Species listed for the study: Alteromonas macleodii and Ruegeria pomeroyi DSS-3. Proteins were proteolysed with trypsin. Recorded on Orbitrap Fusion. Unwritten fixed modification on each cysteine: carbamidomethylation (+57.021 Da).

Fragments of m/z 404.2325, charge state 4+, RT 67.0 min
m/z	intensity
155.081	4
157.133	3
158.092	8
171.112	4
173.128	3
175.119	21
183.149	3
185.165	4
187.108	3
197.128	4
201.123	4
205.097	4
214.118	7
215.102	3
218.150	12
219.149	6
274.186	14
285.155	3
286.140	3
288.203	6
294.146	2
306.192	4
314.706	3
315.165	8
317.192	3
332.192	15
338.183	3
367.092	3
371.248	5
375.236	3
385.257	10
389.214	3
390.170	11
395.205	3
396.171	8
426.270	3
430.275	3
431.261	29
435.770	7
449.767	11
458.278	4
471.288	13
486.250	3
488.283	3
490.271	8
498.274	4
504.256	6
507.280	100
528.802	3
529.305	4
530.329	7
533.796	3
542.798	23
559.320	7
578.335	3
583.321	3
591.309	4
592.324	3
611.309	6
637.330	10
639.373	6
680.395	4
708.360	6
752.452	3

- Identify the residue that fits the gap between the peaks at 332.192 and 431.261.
  The spacing of 99.069 matches valine (V), whose residue mass is 99.068.

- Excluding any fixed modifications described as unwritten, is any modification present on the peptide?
  None to report.

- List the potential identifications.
  FRRPVLEDAVVNAK
Chance of being right: 99%
Close rivals: none found

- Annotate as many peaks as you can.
  b8 2+ 507.280
y4 431.261
b9 2+ 542.798
y3 332.192
y2 218.150
b7 2+ 449.767
y3-NH3 315.165
y5 530.329
internal VN 214.118
b5-NH3 639.373
y2-NH3 201.123
b8-H2O 2+ 498.274
internal AV 171.112
internal PV 197.128
b6-NH3 752.452
internal VNA 285.155
b9-H2O 2+ 533.796
internal DAV 286.140

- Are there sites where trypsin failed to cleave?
  No cut occurred after R2, so the count is 1.

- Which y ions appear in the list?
  y2, y3, y4 and y5.

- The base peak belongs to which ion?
  The identity of the m/z 507.280 peak is b8 2+: the first 8 residues (FRRPVLED), charge 2+.